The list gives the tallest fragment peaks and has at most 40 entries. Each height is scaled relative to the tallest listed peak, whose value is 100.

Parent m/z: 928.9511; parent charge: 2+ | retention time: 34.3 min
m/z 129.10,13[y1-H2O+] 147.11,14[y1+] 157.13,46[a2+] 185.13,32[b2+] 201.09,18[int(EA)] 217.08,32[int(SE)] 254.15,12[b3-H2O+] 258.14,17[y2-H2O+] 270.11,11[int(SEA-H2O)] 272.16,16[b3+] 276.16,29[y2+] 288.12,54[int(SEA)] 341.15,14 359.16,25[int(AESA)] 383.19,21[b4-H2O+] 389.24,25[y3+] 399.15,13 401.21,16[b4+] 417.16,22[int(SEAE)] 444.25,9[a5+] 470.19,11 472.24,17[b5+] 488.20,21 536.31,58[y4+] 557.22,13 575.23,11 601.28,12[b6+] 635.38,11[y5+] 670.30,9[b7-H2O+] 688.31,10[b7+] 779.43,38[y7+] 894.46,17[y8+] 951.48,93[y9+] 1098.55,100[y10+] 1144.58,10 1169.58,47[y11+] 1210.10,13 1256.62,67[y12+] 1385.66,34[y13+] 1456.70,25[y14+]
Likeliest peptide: AISEAESAFGDGSVFIEK, probability 99%
Modified residues: none
Elemental formula: C82H125N19O30
Precursor error: +2.0 ppm
Intensity explained: 90%
From protein: Pyruvate carboxylase (Celly_2420, F0RHH1)
Residues: 183-200

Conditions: The study covers Cellulophaga lytica and Pseudosulfitobacter pseudonitzschiae. The sample: material: cells from agar colonies; medium: RMAR agar (1.2% agar). The enzyme used for digestion was trypsin. Instrument used: Orbitrap Exploris 480. Fragmentation used: HCD.